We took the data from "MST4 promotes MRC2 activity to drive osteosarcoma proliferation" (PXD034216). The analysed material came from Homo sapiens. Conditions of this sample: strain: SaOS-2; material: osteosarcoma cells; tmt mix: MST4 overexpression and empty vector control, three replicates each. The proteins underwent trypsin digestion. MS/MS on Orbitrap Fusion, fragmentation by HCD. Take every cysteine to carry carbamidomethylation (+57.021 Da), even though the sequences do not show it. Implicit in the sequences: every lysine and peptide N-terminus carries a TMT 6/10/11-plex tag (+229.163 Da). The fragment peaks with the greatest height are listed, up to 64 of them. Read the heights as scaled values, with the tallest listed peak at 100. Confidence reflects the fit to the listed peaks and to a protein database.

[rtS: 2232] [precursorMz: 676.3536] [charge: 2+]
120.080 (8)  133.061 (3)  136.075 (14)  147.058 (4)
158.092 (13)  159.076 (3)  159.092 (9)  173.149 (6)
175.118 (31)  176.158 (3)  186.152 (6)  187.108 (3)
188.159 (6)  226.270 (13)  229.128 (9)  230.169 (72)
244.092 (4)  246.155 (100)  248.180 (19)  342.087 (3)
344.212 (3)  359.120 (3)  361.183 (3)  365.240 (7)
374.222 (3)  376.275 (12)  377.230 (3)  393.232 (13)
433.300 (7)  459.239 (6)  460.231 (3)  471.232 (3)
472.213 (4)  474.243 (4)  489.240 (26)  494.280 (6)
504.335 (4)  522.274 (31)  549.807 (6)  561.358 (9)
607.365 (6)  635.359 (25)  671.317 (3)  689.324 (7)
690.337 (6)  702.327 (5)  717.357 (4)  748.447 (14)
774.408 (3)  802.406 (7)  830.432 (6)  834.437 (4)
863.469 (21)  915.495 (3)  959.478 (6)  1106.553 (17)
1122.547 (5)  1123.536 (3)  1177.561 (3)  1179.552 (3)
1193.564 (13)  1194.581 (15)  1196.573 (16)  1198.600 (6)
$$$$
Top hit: YELIDQDAR
ID confidence: 99%
Lower-ranked matches: none close
PTMs: only the fixed ones
Formula: C56[13C]4H95N14[15N]O20
Cleavages seen: 8 of 8
Species: Homo sapiens
Observed mass: 1350.693 Da
Explained peaks: y1 at 175.12, y2 at 246.16, y3 at 361.18, y4 at 489.24, y6 at 717.36, y7 at 830.43, y8 at 959.48, b1 at 393.23, b2 at 522.27, b3 at 635.36, b4 at 748.45, b5 at 863.47, b7 at 1106.55, y1-NH3 at 158.09, y2-NH3 at 229.13, y4-H2O at 471.23, y4-NH3 at 472.21, a1 at 365.24, a2 at 494.28, a3 at 607.37, internal-DQ at 244.09, internal-DQD at 359.12, imm. Y at 136.08, intact tag at 230.17